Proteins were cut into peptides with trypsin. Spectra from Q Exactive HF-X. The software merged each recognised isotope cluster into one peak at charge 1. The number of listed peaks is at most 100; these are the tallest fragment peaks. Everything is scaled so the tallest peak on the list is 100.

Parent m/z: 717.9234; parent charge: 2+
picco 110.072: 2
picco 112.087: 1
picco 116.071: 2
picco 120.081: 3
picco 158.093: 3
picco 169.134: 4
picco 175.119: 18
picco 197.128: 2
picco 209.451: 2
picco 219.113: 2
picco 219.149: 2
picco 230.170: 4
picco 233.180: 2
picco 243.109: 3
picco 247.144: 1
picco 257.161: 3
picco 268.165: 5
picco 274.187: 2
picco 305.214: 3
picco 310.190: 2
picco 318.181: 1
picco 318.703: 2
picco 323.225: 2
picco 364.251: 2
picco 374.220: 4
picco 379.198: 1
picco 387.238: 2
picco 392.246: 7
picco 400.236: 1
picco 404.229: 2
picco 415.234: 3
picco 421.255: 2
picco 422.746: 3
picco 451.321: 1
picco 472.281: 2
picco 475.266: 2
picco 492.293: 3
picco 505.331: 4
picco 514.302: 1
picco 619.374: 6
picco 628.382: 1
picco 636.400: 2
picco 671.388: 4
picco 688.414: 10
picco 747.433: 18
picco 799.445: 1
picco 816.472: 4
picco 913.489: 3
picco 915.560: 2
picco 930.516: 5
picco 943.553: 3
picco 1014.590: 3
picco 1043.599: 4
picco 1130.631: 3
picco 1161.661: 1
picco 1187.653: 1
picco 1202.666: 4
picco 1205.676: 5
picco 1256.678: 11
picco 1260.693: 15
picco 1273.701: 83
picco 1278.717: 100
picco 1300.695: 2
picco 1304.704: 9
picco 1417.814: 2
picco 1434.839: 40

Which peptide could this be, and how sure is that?
* (tmtpro)-SINQPVAFVR | high

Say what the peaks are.
112.087 is R-NH3 immonium; 120.081 is F immonium; 158.093 is y1-NH3; 175.119 is y1; 257.161 is y2-NH3; 268.165 is int PVA; 274.187 is y2; 305.214 is cleaved tag; 318.181 is int VAF; 364.251 is a1; 392.246 is b1; 404.229 is y3-NH3; 415.234 is int PVAF; 421.255 is y3; 475.266 is y4-NH3; 492.293 is y4; 505.331 is b2; 514.302 is int PVAFV; 619.374 is b3; 671.388 is y6-NH3; 688.414 is y6; 747.433 is b4; 799.445 is y7-NH3; 816.472 is y7; 913.489 is y8-NH3; 915.560 is a6; 930.516 is y8; 943.553 is b6; 1014.590 is b7; 1043.599 is y9; 1161.661 is b8; 1434.839 is precursor

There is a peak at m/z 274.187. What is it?
It is y2 at m/z 274.187: the last 2 residues (VR), charge 1+.

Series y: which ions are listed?
y1, y2, y3, y4, y6, y7, y8 and y9.

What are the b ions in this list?
b1, b2, b3, b4, b6, b7 and b8.

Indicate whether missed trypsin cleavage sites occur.
No, none.